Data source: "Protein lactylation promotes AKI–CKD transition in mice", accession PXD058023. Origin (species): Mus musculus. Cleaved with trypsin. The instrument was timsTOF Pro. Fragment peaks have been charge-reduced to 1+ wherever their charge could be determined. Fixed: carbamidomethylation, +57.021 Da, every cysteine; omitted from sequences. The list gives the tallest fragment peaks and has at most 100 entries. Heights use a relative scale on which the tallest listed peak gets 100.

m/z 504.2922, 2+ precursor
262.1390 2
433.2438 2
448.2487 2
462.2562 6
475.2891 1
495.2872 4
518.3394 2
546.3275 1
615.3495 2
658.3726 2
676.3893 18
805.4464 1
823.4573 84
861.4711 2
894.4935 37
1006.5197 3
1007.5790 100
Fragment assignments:
262.1390 y2
462.2562 y4
676.3893 y5
823.4573 y6
894.4935 y7
546.3275 b4
861.4711 b7
658.3726 y5-H2O
805.4464 y6-H2O
615.3495 b5-H2O
495.2872 p-H2O++
1007.5790 p
433.2438 int AFK(hib)
Shortlist:
#1 LAFK(hib)SLDK	90%
Modifications: hydroxyisobutyrylation on K4
Formula: C47H78N10O14
Precursor mass error: -0.0 ppm
Matched intensity: 97%
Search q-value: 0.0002